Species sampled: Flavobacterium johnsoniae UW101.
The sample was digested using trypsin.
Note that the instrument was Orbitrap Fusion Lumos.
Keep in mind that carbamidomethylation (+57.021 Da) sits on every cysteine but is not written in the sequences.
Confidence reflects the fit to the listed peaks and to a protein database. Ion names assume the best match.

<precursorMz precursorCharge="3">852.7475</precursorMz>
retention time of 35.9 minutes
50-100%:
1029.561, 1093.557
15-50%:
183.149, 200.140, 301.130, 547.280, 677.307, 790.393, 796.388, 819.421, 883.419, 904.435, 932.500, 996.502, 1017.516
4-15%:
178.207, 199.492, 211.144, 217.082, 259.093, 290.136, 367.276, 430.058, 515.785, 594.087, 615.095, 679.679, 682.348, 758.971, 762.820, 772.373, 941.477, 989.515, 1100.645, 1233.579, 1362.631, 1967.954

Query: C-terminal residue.
That is lysine (K).

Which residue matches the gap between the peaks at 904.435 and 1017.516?
The residue mass of leucine or isoleucine (L/I) is 113.084, which matches the gap of 113.081.

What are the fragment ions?
1093.557: y10
1029.561: y10-CH4SO
883.419: y8
904.435: b7
301.130: b2
1017.516: b8
819.421: y8-CH4SO
183.149: internal PL-CO
996.502: y9
796.388: y7
547.280: y10 2+
790.393: b6
932.500: y9-CH4SO
677.307: b5
1362.631: b11
259.093: internal EE
211.144: internal PL
1233.579: b10
989.515: a8
772.373: b6-H2O
217.082: internal SE
682.348: y6

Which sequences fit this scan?
YHFQTLNLSEETPLSNTTM(+15.99)SVK 0.99